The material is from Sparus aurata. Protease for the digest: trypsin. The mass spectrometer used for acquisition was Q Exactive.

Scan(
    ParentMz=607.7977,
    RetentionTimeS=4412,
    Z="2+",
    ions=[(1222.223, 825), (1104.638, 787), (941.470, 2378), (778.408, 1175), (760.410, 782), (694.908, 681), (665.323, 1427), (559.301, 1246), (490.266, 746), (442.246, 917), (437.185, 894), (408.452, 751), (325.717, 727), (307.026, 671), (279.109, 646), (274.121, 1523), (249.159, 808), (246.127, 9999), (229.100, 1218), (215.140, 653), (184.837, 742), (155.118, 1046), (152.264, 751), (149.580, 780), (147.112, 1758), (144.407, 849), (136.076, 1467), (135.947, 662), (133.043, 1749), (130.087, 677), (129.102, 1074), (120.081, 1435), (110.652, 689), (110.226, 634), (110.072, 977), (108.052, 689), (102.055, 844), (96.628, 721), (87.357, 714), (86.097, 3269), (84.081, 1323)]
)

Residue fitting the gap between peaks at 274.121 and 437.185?
Gap: 163.064 | Match: tyrosine (Y) | Residue mass: 163.063

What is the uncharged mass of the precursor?
A neutral mass of 1213.581 Da follows from (m/z − 1.00728) × 2.

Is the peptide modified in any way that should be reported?
Yes. Mods: carbamidomethylation on C1.

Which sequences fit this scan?
C(cam)LYLENQFK
Chance of being right: 0.98

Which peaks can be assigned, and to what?
mz,ion
147.112,y1+
665.323,y5+
778.408,y6+
941.470,y7+
274.121,b2+
437.185,b3+
129.102,y1-H2O+
130.087,y1-NH3+
133.043,a1+
246.127,a2+
84.081,Imm-K-NH3
86.097,Imm-L/I
102.055,Imm-E
120.081,Imm-F
136.076,Imm-Y

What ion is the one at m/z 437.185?
At m/z 437.185 the ion is b3+, which denotes the first 3 residues (CLY), charge 1+.